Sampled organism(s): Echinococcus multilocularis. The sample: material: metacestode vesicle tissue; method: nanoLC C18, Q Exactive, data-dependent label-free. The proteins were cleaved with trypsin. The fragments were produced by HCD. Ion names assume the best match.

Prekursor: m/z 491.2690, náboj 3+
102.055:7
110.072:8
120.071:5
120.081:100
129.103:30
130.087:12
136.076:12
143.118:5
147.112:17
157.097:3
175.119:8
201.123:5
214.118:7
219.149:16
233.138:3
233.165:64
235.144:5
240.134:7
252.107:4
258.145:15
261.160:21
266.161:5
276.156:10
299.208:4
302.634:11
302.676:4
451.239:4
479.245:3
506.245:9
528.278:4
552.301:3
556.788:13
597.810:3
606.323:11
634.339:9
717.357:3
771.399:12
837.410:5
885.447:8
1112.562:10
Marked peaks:
147.112,y(1) +K
276.156,y(2) +E
506.245,y(4) +TE
634.339,y(5) +K
771.399,y(6) +H
885.447,y(7) +N
528.278,y(9)^2 +GI
1112.562,y(10) +G
556.788,y(10)^2
606.323,y(11)^2 +V
261.160,b(2) +LF
129.103,y(1)-18
130.087,y(1)-17
258.145,y(2)-18
597.810,y(11)-17^2
233.165,a(2)
157.097,int VG
214.118,int VGG
252.107,int NH
266.161,int HK
102.055,immonium E
110.072,immonium H
120.081,immonium F
Peptide call: LFVGGINHKTEEK
Assignment confidence: 0.99
Molecular formula: C66H106N18O20; Monoisotopic mass: 1470.7831 Da; Precursor error: +1.4 ppm; Bonds covered: 9 of 12; Organism: Echinococcus multilocularis; Observed mass: 1470.785 Da